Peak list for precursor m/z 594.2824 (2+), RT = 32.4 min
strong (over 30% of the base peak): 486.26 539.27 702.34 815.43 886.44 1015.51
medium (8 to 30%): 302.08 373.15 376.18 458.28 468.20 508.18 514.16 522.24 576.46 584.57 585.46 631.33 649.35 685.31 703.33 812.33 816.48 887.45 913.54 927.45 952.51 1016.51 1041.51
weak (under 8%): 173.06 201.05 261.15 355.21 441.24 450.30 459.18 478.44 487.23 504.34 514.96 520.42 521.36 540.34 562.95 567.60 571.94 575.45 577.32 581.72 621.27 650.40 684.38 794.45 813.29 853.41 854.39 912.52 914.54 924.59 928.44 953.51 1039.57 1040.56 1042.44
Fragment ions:
702.34: y5
1015.51: y8
815.43: y6
539.27: y4
886.44: y7
486.26: b5
649.35: b6
468.20: b5-H2O
373.15: b4
703.33: y5 13C
812.33: b7
1041.51: b9
508.18: y8^2
1016.51: y8 13C
631.33: b6-H2O
376.18: y3
685.31: y5-NH3
927.45: b8
816.48: y6 13C
302.08: b3
887.45: y7 13C
458.28: a5
522.24: y4-NH3
261.15: y2
928.44: b8 13C
355.21: b4-H2O
1042.44: b9 13C
794.45: b7-H2O
650.40: b6 13C
173.06: b2
487.23: b5 13C
540.34: y4 13C
684.38: y5-H2O
813.29: b7 13C
Possible sequences:
#1 TAEALYYDNK, 99%
Mods: none
Chemical formula: C53H78N12O19
Monoisotopic mass: 1186.5506 Da
Intensity explained: 76%
Cleavages seen: 8 of 9
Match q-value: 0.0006
From protein: Glycogen synthase (glgA, A0A1M5X2V7)
Location: 439-448
Neutral mass: 1186.550 Da

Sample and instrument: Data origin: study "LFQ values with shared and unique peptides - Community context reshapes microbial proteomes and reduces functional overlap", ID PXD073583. Synthetic consortia of gut-derived bacteria were grown as single cultures, pairwise cultures and four-member communities in YCFA medium with wheat straw fiber or fructose as the carbon source. Proteomes of cell pellets and supernatants were profiled to test how community partners, versus carbon source, shape each species' protein abundance and functional overlap. The proteins were cleaved with trypsin. Fragmentation: CID. Expect fragment mass errors of up to 0.5 m/z.